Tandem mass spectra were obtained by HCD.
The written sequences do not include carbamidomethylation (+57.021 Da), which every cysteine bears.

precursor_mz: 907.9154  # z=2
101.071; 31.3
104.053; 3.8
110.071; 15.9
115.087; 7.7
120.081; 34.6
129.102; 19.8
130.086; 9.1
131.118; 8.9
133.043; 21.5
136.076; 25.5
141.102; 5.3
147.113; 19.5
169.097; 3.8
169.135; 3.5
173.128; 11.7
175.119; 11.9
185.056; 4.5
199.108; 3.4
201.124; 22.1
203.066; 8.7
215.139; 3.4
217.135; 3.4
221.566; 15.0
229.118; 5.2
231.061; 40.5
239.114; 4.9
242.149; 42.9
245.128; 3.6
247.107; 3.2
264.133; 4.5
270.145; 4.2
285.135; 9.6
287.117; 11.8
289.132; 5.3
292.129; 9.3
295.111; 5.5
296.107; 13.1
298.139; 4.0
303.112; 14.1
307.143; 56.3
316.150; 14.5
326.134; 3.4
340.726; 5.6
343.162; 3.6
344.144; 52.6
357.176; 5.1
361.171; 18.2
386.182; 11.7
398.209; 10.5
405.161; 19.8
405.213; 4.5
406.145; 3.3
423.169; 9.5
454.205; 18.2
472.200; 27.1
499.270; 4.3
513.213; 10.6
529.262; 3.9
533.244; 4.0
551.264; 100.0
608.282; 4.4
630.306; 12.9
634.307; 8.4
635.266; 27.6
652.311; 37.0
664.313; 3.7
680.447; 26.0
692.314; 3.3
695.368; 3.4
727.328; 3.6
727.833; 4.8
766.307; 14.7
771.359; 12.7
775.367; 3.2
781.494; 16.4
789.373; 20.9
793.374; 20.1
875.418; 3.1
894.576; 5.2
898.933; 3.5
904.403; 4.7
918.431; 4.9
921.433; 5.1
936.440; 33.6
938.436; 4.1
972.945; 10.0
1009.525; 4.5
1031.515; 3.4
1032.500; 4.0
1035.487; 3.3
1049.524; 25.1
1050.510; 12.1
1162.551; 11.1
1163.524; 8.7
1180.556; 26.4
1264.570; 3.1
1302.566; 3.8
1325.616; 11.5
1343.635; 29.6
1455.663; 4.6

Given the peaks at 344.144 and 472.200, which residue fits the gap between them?
Between the peaks lies a gap of 128.056, matching glutamine (Q), for which the residue mass is 128.059.

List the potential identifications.
- DDLQYMIFHTPFCK (99%)

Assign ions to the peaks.
y1 at 147.11, y2 at 307.14, y4 at 551.26, y5 at 652.31, y6 at 789.37, y7 at 936.44, y8 at 1049.52, y9 at 1180.56, y10 at 1343.64, b2 at 231.06, b3 at 344.14, b4 at 472.20, b5 at 635.27, b6 at 766.31, b9 at 1163.52, b10 at 1264.57, y1-H2O at 129.10, y1-NH3 at 130.09, y2-H2O at 289.13, y5-H2O at 634.31, y6-H2O at 771.36, y7-H2O at 918.43, y8-H2O at 1031.52, y8-NH3 at 1032.50, y9-H2O at 1162.55, y10-H2O at 1325.62, y11-NH3++ at 727.83, b3-H2O at 326.13, a2 at 203.07, a3 at 316.15, int TP at 199.11, int DL-CO at 201.12, int PF-CO at 217.14, int DL at 229.12, int HT at 239.11, int LQ at 242.15, int PF at 245.13, int QY-CO at 264.13, int FH at 285.14, int QY at 292.13, int YM at 295.11, int DLQ at 357.18, int FHT at 386.18, int PFC at 405.16, int LQY at 405.21, int QYM at 423.17, int MIFH at 529.26, immonium Q at 101.07, immonium M at 104.05, immonium H at 110.07, immonium F at 120.08, immonium C(cam) at 133.04, immonium Y at 136.08

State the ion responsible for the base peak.
The ion at m/z 551.264 is y4, corresponding to the last 4 residues (PFCK), charge 1+.

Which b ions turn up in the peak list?
b2, b3, b4, b5, b6, b9 and b10.

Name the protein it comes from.
Hydroxymethylglutaryl-CoA synthase, mitochondrial (HMGCS2, P54868), residues 293 to 306.